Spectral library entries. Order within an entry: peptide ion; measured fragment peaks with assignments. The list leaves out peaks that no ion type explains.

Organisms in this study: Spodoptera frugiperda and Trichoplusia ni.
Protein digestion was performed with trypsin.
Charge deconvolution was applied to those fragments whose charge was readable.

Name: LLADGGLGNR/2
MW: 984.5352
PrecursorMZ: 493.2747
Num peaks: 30
112.087 2 R-NH3 immonium
157.134 6 int LA-CO
158.092 4 y1-NH3
159.077 2 int AD-CO
175.119 16 y1
185.129 4 int LA
187.071 3 int AD
199.181 100 a2
227.175 37 b2
228.135 1 int GGL
230.077 2 int DGG
272.135 3 y2-NH3
298.213 2 b3
300.155 2 int LAD
301.114 2 int ADGG
329.156 4 y3-NH3
343.161 2 int DGGL
346.183 9 y3
442.240 1 y4-NH3
459.267 4 y4
516.290 6 y5
556.283 4 y6-NH3
573.310 77 y6
670.328 1 y7-H2O
671.313 3 y7-NH3
688.337 36 y7
741.364 4 y8-H2O
742.351 5 y8-NH3
759.374 98 y8
872.459 16 y9
How sure: near certain